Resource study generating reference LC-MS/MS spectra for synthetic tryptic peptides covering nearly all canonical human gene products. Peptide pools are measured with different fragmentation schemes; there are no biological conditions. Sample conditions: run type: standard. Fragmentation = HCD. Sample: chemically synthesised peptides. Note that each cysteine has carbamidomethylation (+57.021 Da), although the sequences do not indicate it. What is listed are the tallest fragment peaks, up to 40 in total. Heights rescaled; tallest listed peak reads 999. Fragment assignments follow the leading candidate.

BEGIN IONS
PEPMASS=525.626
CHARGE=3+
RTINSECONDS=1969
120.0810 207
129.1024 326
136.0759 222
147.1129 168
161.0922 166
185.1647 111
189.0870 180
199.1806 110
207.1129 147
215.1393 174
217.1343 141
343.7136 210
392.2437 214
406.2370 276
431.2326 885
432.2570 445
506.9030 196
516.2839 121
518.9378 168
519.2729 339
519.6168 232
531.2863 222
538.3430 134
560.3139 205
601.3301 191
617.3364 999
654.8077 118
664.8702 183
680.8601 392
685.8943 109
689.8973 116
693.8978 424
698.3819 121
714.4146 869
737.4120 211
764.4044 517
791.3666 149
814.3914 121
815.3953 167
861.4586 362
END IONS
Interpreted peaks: 432.2570 -> y4 | 560.3139 -> y5 +Q | 617.3364 -> y6 +G | 764.4044 -> y7 +F | 861.4586 -> y8 +P | 431.2326 -> y8++ | 693.8978 -> y13++ | 737.4120 -> y14++ +S | 189.0870 -> b2 +TS | 601.3301 -> b6 | 714.4146 -> b7 +I | 406.2370 -> b8++ +P | 161.0922 -> a2 | 120.0810 -> imm. F
Suggested sequence: TSGLKNIPFGQSAVR
Confidence: almost certain, 99%
Close rivals: none found
Molecular formula: C69H115N21O21
Calculated monoisotopic mass: 1573.8576 Da